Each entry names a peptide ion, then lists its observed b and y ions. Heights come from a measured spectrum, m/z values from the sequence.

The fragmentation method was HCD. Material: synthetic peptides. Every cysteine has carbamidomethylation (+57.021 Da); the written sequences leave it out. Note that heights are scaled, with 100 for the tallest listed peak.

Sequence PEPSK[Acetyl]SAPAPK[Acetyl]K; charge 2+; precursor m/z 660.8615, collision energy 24
547.814 / 100 y_10++
1094.620 / 26 y_10
227.103 / 17 b_2
414.271 / 13 y_3
582.361 / 10 y_5
740.430 / 6 y_7
907.452 / 6 b_9
739.362 / 4 b_7
147.113 / 3 y_1
581.293 / 3 b_5
653.398 / 3 y_6
612.335 / 2 y_11++
668.325 / 2 b_6
910.536 / 2 y_8
997.568 / 2 y_9
1174.610 / 2 b_11

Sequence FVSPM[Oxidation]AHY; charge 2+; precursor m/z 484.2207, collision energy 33
721.297 / 100 y_6
319.140 / 73 y_2
634.265 / 45 y_5
247.144 / 44 b_2
317.636 / 25 y_5++
390.177 / 22 y_3
182.081 / 18 y_1
361.152 / 11 y_6++
537.213 / 10 y_4
820.366 / 10 y_7
334.176 / 6 b_3
269.110 / 4 y_4++

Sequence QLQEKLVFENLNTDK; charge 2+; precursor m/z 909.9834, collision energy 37
477.230 / 100 y_4
980.468 / 95 y_8
363.187 / 76 y_3
1079.537 / 68 y_9
242.150 / 67 b_2
262.140 / 63 y_2
704.357 / 58 y_6
147.113 / 57 y_1
1192.621 / 51 y_10
370.208 / 49 b_3
590.314 / 42 y_5
833.400 / 42 y_7
740.430 / 23 b_6
1320.716 / 21 y_11
839.499 / 14 b_7
1449.758 / 14 y_12
627.346 / 12 b_5

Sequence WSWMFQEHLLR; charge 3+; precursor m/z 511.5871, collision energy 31
942.516 / 100 y_7
537.282 / 90 y_8++
471.761 / 83 y_7++
274.119 / 58 b_2
667.389 / 58 y_5
795.447 / 58 y_6
398.227 / 56 y_6++
538.346 / 52 y_4
1073.556 / 41 y_8
673.837 / 38 y_10++
401.287 / 32 y_3
630.321 / 31 y_9++
175.119 / 27 y_1
288.203 / 21 y_2
269.677 / 14 y_4++
334.198 / 3 y_5++

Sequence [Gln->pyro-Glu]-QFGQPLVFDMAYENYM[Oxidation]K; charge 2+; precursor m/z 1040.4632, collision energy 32
444.188 / 100 b_4
1327.533 / 46 y_10
541.241 / 37 b_5
654.325 / 28 b_6
571.254 / 21 y_4
259.108 / 20 b_2
1426.602 / 18 y_11
1180.465 / 16 y_9
700.297 / 15 y_5
863.360 / 15 y_6
294.148 / 12 y_2
1065.438 / 12 y_8
457.212 / 11 y_3
1636.739 / 11 y_13
934.398 / 10 y_7
753.393 / 9 b_7
316.129 / 7 b_3
818.873 / 6 y_13++
147.113 / 4 y_1

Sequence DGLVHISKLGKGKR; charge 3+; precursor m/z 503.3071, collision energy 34
562.357 / 100 y_10++
545.352 / 50 y_5
286.140 / 45 b_3
611.891 / 43 y_11++
493.827 / 38 y_9++
175.119 / 32 y_1
873.563 / 32 y_8
437.285 / 23 y_8++
360.235 / 22 y_3
658.436 / 19 y_6
329.722 / 14 y_6++
522.267 / 14 b_5
986.647 / 13 y_9
273.180 / 10 y_5++
488.330 / 8 y_4
173.056 / 7 b_2
635.351 / 7 b_6
393.769 / 5 y_7++
786.531 / 5 y_7
668.433 / 4 y_12++
244.669 / 3 y_4++
385.208 / 3 b_4
574.843 / 3 b_11++
667.401 / 3 b_13++
696.944 / 3 y_13++
722.383 / 3 b_7
850.478 / 3 b_8
303.214 / 2 y_2
425.743 / 2 b_8++

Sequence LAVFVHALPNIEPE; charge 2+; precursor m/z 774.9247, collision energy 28
245.113 / 100 y_2
1304.736 / 28 b_12
851.514 / 23 b_8
738.430 / 9 b_7
1062.609 / 5 b_10
1175.693 / 5 b_11
148.060 / 4 y_1
667.393 / 4 b_6
531.808 / 3 b_10++
698.336 / 3 y_6
185.128 / 2 b_2
374.156 / 2 y_3
588.350 / 2 b_11++

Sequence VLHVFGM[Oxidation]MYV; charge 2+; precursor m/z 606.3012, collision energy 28
931.453 / 100 b_8
281.150 / 47 y_2
466.230 / 23 b_8++
1094.516 / 21 b_9
800.412 / 18 b_7
350.219 / 16 b_3
118.086 / 13 y_1
653.377 / 13 b_6
449.287 / 12 b_4
400.710 / 9 b_7++
596.355 / 8 b_5
213.160 / 5 b_2
547.762 / 4 b_9++
1112.527 / 4 y_9

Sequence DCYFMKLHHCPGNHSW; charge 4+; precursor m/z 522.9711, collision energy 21
605.273 / 100 y_14+++
276.065 / 18 b_2
697.305 / 17 y_6
464.860 / 16 b_10+++
550.919 / 16 y_13+++
205.097 / 12 y_1
658.617 / 12 y_15+++
599.918 / 11 b_14+++
628.929 / 11 b_15+++
600.253 / 10 y_5
292.129 / 9 y_2
349.156 / 7 y_6++
429.172 / 6 y_7++
497.701 / 5 y_8++
616.771 / 5 b_9++
696.786 / 5 b_10++
622.773 / 4 y_10++
439.128 / 3 b_3
548.241 / 3 b_8++
566.230 / 3 y_9++
501.896 / 2 y_12+++
543.231 / 2 y_4
752.340 / 2 y_12++
830.845 / 2 b_13++
215.098 / 1 y_3++

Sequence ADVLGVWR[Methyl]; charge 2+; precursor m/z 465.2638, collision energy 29
531.304 / 100 y_4
644.388 / 61 y_5
286.140 / 32 b_3
743.456 / 12 y_6
187.071 / 10 b_2
375.214 / 8 y_2
474.282 / 8 y_3
189.135 / 6 y_1
858.483 / 3 y_7
322.698 / 2 y_5++
456.245 / 2 b_5
399.224 / 1 b_4

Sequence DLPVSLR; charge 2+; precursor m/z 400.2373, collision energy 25
286.182 / 100 y_5++
571.356 / 52 y_5
375.235 / 14 y_3
474.303 / 10 y_4
229.118 / 7 b_2
175.119 / 1 y_1

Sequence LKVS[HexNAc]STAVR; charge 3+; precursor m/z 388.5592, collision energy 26
242.186 / 100 b_2
341.255 / 45 b_3
533.304 / 29 y_5
175.119 / 12 y_1
446.272 / 9 y_4
345.224 / 7 y_3
274.187 / 3 y_2

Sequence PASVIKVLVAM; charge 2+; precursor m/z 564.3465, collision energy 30
221.095 / 100 y_2
150.058 / 99 y_1
169.097 / 95 b_2
355.198 / 55 b_4
907.598 / 54 b_9
256.129 / 47 b_3
959.596 / 45 y_9
468.282 / 44 b_5
808.529 / 40 b_8
695.445 / 32 b_7
773.495 / 31 y_7
660.411 / 24 y_6
978.635 / 22 b_10
596.377 / 20 b_6
489.821 / 18 b_10++
404.768 / 17 b_8++
1030.633 / 17 y_10
872.564 / 12 y_8
320.164 / 10 y_3
454.302 / 10 b_9++
348.226 / 7 b_7++

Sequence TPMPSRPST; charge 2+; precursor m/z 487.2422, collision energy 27
644.336 / 100 y_6
436.718 / 26 y_8++
775.377 / 26 y_7
199.108 / 16 b_2
104.052 / 14 imm M
388.192 / 13 y_7++
322.672 / 10 y_6++
330.148 / 8 b_3
547.283 / 4 y_5
872.429 / 3 y_8
304.150 / 1 y_3
670.334 / 1 b_6